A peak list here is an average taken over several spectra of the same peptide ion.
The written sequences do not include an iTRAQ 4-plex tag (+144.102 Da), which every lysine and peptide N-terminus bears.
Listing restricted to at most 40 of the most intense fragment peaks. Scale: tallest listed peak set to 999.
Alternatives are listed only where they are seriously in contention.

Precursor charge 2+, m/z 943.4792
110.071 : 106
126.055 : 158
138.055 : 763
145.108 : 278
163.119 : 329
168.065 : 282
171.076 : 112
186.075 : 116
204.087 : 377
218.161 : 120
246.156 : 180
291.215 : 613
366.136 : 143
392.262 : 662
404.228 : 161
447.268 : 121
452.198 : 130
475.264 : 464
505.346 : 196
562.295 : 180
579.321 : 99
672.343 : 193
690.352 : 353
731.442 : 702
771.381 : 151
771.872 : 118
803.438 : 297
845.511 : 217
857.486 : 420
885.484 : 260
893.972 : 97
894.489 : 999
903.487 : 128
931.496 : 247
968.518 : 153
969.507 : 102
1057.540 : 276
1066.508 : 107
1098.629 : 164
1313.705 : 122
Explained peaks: 291.215: y1 +K | 392.262: y2 +T | 505.346: y3 +I | 731.442: y5 +PE | 246.156: b1 +T | 404.228: b3 +TG | 475.264: b4 +A | 562.295: b5 +S | 690.352: b6 +Q | 803.438: b7 +L | 931.496: b8 +Q | 857.486: y7-98 | 1098.629: y9-98 | 672.343: b6-18 | 1057.540: b10-98 | 218.161: a1 | 447.268: a4 | 894.489: parent-98^2 | 145.108: cleaved tag
Ranked matches: {"TTGASQLQGS(ph)PEITK": "firm"}
Elemental formula: C71[13C]6H133N20[15N]2O30P
Theoretical neutral mass: 1884.9438 Da
Intensity explained: 62%
Protein: Aprataxin and PNK-like factor (Aplf, Q9D842)
Position in protein: 140-154
Taxon: Mus musculus

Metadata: Sample origin: Mus musculus. The technique used to fragment the peptides was HCD.